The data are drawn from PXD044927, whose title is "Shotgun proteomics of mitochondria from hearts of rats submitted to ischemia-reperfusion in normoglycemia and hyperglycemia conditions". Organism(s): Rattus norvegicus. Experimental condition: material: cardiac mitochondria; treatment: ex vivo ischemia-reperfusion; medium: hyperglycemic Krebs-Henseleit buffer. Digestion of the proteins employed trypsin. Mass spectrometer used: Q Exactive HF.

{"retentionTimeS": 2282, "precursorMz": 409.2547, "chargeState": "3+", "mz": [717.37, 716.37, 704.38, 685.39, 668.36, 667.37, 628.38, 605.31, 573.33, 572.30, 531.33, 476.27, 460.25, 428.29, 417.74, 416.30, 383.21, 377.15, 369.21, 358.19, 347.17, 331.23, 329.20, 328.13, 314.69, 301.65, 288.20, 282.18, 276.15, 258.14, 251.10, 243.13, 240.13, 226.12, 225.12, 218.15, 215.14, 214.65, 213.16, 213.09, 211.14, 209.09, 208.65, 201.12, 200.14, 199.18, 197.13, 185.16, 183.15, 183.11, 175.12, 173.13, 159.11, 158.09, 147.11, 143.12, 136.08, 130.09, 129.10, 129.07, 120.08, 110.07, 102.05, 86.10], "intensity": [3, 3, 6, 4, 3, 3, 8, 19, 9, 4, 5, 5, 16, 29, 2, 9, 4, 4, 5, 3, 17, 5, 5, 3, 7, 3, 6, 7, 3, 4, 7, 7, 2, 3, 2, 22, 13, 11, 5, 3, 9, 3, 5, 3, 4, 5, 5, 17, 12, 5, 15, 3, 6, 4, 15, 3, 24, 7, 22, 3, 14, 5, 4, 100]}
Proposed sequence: INKESLLPIAK
Match confidence: almost certain
Mods: none
Molecular formula: C56H100N14O16
Monoisotopic mass: 1224.7442 Da
Error: -1.5 ppm
Matched intensity: 43%
Bonds covered: 6 of 10
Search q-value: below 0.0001
From protein: UTP--glucose-1-phosphate uridylyltransferase (Ugp2, A0A9K3Y8H8)
Position in protein: 196-206
Species: Rattus norvegicus
Precursor neutral mass: 1224.742 Da
Order not shown by the fragments: I1-S5
Peak annotations: 86.10 (immonium L/I), 102.05 (immonium E), 129.10 (y1-H2O), 130.09 (y1-NH3), 147.11 (y1), 200.14 (a2), 201.12 (y2-NH3), 214.65 (y4²⁺), 218.15 (y2), 282.18 (int(PIA)), 331.23 (y3), 428.29 (y4), 531.33 (b10-H2O²⁺), 572.30 (b5), 667.37 (b6-H2O), 668.36 (b6-NH3), 685.39 (b6)